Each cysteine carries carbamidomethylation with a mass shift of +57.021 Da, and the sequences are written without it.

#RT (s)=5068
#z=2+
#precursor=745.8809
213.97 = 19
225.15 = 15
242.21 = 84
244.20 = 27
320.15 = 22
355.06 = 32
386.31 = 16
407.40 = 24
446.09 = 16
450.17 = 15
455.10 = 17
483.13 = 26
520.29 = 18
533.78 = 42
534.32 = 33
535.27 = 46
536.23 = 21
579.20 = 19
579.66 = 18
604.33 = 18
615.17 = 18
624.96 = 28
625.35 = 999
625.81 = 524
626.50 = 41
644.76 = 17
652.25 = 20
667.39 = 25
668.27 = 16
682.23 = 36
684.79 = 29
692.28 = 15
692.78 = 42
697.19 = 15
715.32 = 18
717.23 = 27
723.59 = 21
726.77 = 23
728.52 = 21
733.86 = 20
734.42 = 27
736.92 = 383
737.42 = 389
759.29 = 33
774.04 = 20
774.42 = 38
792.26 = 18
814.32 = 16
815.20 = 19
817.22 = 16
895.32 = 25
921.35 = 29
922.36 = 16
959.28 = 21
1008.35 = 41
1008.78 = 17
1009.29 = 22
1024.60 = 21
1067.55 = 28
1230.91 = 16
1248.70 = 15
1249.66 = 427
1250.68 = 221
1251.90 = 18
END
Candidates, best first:
* QIPGAENVFGAYPK 0.99
Elemental formula: C69H103N17O20
Precursor error: -6.2 ppm
Matched intensity: 52%
Neutral mass: 1489.747 Da
Order not shown by the fragments: Q1-I2, P3-A5, E6-F9, G10-A11, P13-K14
Peak identities: 244.20: y2 | 407.40: y3 | 535.27: y5 | 1024.60: y9 | 1249.66: y12 | 625.35: y12²⁺ | 242.21: b2 | 1067.55: b11-NH3 | 736.92: p-H2O²⁺ | 536.23: y5+i | 1250.68: y12+i

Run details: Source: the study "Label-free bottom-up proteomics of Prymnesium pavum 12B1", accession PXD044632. The sample was obtained from Prymnesium parvum. The sample: strain: 12B1; material: lyophilized cell pellet; extract: tryptic peptides (urea/SDS lysate). The protein sample was treated with trypsin for digestion. Data were collected with CID fragmentation on Orbitrap Fusion. Fragments were measured at unit resolution, so match them within 0.5 m/z.